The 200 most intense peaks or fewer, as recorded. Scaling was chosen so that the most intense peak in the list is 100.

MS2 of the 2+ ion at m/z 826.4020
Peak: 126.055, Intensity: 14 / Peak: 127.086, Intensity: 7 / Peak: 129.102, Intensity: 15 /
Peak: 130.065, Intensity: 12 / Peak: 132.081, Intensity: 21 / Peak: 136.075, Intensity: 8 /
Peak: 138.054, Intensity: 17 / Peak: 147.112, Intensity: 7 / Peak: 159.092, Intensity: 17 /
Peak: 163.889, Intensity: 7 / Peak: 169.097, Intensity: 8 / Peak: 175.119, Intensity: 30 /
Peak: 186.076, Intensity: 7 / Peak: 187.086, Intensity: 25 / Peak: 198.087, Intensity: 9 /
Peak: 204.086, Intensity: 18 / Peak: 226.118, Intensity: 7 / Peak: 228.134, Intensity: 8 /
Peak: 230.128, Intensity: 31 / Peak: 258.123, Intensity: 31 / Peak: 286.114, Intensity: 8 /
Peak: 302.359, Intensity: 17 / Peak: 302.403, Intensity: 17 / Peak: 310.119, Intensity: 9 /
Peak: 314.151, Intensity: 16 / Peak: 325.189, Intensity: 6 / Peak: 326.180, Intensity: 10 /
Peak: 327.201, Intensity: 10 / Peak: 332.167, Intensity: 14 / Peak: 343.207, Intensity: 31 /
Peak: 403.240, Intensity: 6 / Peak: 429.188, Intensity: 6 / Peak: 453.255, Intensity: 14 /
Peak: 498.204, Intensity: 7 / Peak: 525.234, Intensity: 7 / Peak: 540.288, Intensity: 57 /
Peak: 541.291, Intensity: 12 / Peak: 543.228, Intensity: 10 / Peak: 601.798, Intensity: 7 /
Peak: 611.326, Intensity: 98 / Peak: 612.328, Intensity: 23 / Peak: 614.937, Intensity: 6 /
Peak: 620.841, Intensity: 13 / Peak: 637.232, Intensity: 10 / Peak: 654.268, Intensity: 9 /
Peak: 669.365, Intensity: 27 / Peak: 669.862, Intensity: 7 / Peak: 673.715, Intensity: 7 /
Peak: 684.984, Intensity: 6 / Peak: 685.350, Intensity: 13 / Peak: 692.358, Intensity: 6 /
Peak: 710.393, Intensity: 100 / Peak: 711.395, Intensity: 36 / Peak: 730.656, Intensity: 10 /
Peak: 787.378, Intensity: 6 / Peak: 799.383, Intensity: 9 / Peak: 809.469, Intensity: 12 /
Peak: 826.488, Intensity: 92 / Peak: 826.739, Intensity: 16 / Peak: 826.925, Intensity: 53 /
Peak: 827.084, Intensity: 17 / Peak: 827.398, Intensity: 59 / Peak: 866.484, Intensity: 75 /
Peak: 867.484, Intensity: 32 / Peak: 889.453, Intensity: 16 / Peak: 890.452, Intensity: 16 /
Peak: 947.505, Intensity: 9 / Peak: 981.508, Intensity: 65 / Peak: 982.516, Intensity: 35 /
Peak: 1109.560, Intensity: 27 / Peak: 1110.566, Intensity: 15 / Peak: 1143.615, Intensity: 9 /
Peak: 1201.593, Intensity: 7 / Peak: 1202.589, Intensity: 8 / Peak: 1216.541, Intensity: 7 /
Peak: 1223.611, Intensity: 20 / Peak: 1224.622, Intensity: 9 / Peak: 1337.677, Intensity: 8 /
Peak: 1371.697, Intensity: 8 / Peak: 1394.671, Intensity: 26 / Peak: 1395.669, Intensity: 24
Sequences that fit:
- AWGNNQDGVVAS[-18.0106]QPAR (prob. 80%)
Measured neutral mass: 1650.789 Da
Assignments: [(159.092, "imm W"), (169.097, "int PA"), (175.119, "y1"), (198.087, "int S[-18.0106]Q"), (226.118, "int QP"), (230.128, "a2"), (258.123, "b2"), (286.114, "int GNN"), (326.180, "y3-NH3"), (327.201, "int GVVA"), (343.207, "y3"), (429.188, "b4"), (453.255, "y4-H2O"), (540.288, "y5"), (541.291, "y5 isotope"), (543.228, "b5"), (611.326, "y6"), (612.328, "y6 isotope"), (654.268, "b6-NH3"), (710.393, "y7"), (711.395, "y7 isotope"), (809.469, "y8"), (866.484, "y9"), (867.484, "y9 isotope"), (981.508, "y10"), (982.516, "y10 isotope"), (1109.560, "y11"), (1110.566, "y11 isotope"), (1223.611, "y12"), (1224.622, "y12 isotope"), (1394.671, "y14"), (1395.669, "y14 isotope")]

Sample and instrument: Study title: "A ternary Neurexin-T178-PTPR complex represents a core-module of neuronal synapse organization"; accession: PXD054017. The study covers Mus musculus and Rattus norvegicus. Digest: trypsin. Frag. method: HCD.